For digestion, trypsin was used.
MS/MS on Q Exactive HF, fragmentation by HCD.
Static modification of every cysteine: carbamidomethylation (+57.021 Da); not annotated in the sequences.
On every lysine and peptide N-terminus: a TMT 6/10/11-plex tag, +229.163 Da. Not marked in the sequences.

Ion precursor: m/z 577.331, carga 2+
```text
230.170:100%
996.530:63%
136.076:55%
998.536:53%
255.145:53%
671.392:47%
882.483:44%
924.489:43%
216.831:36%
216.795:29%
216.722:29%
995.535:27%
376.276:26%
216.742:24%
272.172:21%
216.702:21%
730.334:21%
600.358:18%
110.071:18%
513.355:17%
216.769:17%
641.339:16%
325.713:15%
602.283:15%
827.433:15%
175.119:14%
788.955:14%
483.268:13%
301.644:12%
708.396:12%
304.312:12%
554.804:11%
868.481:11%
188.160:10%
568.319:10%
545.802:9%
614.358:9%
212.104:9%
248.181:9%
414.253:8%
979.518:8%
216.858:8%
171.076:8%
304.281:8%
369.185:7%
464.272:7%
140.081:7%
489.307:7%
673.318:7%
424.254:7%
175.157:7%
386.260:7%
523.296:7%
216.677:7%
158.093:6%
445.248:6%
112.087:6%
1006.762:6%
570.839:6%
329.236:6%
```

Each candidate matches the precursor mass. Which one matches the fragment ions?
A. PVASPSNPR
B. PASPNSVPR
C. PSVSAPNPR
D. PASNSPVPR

Which one? C, PSVSAPNPR.

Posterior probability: 99%
Peak assignments:
- 175.119: y(1)
- 272.172: y(2)
- 483.268: y(4)
- 641.339: y(6)
- 827.433: y(8)
- 414.253: b(2)
- 600.358: b(4)
- 671.392: b(5)
- 882.483: b(7)
- 158.093: y(1)-NH3
- 255.145: y(2)-NH3
- 369.185: y(3)-NH3
- 386.260: a(2)
- 568.319: precursor-H2O^2+
- 112.087: imm. R-NH3
- 230.170: cleaved tag